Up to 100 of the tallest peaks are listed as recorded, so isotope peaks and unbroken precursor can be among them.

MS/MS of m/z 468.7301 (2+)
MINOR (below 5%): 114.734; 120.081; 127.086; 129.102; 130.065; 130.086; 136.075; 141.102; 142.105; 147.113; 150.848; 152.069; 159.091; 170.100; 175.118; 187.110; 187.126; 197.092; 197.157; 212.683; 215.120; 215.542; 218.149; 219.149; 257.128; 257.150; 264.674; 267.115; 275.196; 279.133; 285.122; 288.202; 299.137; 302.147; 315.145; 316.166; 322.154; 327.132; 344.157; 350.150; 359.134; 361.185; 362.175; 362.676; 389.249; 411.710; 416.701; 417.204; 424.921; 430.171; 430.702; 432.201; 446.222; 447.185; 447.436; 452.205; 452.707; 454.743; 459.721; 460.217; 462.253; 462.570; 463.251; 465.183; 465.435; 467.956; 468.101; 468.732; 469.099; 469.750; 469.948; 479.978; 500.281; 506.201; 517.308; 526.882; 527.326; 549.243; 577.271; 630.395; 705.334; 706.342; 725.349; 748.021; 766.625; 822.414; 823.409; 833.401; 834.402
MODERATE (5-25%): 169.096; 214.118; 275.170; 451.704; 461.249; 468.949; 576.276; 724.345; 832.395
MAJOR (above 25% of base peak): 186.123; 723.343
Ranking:
1. NVFDWGAK	99%
Modifications: none
Chemical formula: C44H61N11O12
Calculated mass: 935.4501 Da
Precursor neutral mass: 935.446 Da
Stretches of unproven order: none
Ion assignments: y1 147.11, y2 218.15, y3 275.17, y4 461.25, y5 576.28, y6 723.34, y6++ 362.18, y7 822.41, y7++ 411.71, b2 214.12, b3 361.19, y1-H2O 129.10, y1-NH3 130.09, y6-H2O 705.33, b2-NH3 197.09, b3-NH3 344.16, a2 186.12, p-H2O++ 459.72, p-NH3++ 460.22, p++ 468.73, WGA internal 315.15, DWG internal 359.13, DWGA internal 430.17, FDWG internal 506.20, immonium F 120.08, immonium W 159.09, a2 isotope 187.13, b2 isotope 215.12, y6++ isotope 362.68, y4 isotope 462.25, y6-H2O isotope 706.34, y6 isotope 724.35, y6 2nd isotope 725.35

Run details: The specimen is from Homo sapiens. The spectra were recorded with HCD fragmentation.